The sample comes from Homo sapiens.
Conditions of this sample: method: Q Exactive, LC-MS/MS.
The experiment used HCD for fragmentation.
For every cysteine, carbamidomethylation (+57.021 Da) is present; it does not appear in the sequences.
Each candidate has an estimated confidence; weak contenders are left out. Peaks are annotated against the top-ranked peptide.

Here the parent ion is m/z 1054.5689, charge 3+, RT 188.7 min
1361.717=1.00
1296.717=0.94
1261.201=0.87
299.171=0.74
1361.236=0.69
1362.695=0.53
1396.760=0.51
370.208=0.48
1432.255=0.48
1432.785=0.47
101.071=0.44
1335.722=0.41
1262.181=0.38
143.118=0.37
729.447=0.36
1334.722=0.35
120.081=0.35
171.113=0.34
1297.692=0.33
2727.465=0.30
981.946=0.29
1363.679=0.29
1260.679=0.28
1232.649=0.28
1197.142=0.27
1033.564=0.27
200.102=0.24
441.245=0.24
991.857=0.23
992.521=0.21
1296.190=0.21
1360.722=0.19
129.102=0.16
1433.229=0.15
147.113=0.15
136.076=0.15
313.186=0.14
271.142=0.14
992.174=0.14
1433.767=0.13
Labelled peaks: 147.113 (y1+); 729.447 (y7+); 1334.722 (y12+); 1033.564 (y18++); 1197.142 (y21++); 1232.649 (y22++); 1261.201 (y23++); 1296.717 (y24++); 1361.236 (y25++); 1396.760 (y26++); 1432.255 (y27++); 171.113 (b2+); 299.171 (b3+); 370.208 (b4+); 441.245 (b5+); 129.102 (y1-H2O+); 143.118 (a2+); 200.102 (internal-QA); 271.142 (internal-QAA); 101.071 (immonium Q); 120.081 (immonium F); 1335.722 (y12+ iso1)
Interpretation: AVQAAEAGADLVLLDN(+0.98)FKPEELHPTATVLK, 90%
Monoisotopic mass: 3160.6656 Da
Precursor mass error: +6.1 ppm
Protein: Nicotinate-nucleotide pyrophosphorylase [carboxylating] (QPRT, Q15274)
Observed mass: 3160.685 Da